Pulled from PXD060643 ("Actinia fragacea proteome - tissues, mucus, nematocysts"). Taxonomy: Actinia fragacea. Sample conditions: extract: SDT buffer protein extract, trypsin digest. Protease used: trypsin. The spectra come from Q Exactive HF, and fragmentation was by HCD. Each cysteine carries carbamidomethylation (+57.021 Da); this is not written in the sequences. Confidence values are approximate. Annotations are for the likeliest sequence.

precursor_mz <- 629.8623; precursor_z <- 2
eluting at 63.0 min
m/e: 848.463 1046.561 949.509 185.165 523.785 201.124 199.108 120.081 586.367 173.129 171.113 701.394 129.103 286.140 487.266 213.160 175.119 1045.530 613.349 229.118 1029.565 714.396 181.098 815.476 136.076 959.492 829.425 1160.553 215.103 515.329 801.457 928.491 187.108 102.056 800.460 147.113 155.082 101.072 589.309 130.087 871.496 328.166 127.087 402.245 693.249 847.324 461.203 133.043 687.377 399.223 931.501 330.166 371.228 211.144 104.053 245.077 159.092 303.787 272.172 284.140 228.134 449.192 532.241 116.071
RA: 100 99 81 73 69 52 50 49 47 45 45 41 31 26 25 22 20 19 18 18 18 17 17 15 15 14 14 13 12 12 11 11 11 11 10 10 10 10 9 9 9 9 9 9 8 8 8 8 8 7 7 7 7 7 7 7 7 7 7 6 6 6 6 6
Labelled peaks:
y1	175.119
y3	402.245
y4	515.329
y5	586.367
y6	701.394
y7	848.463
y8	949.509
y9	1046.561
y9++	523.785
b2	213.160
y8-H2O	931.501
a2	185.165
internal-PT-CO	171.113
internal-PT-H2O	181.098
internal-PT	199.108
internal-IP	211.144
internal-LN	228.134
internal-PTFD	461.203
internal-PTFDA	532.241
F immonium	120.081
Likeliest peptide: VIPTFDALNLR (very strong)
Mods: none
Elemental formula: C58H95N15O16
Mass error: +1.5 ppm
Explained intensity: 57%
Bond coverage: 8 of 10
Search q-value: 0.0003